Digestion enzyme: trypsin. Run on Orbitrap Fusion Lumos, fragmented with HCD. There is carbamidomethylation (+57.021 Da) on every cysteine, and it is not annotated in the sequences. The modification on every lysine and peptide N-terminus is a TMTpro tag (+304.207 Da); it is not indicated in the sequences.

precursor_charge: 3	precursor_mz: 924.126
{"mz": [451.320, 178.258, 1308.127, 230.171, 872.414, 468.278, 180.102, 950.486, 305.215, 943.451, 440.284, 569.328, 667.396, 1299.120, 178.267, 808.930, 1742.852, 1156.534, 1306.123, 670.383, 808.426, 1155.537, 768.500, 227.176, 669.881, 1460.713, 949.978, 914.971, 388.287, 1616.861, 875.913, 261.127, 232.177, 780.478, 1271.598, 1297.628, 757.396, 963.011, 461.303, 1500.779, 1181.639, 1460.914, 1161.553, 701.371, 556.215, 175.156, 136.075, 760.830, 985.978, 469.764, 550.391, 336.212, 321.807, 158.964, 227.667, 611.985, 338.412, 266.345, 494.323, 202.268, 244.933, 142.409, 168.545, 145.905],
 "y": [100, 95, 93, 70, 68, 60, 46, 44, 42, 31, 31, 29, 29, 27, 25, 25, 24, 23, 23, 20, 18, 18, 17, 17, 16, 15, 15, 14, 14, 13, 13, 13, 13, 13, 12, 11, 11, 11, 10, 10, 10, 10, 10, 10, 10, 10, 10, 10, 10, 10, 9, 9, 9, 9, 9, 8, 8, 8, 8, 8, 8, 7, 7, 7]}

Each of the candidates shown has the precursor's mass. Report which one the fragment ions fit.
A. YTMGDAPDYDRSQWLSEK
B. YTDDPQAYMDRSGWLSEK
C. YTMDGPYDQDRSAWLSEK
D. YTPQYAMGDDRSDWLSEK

A, YTMGDAPDYDRSQWLSEK.

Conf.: secure, 99%
Fragment matches: 136.075 = imm. Y, 305.215 = whole tag, 440.284 = a1, 451.320 = y1, 468.278 = b1, 569.328 = b2, 667.396 = y3, 757.396 = b4, 780.478 = y4, 808.426 = y10++, 808.930 = y10++ isotope, 872.414 = b5, 943.451 = b6, 949.978 = y13++, 1155.537 = b8, 1156.534 = b8 isotope, 1181.639 = y7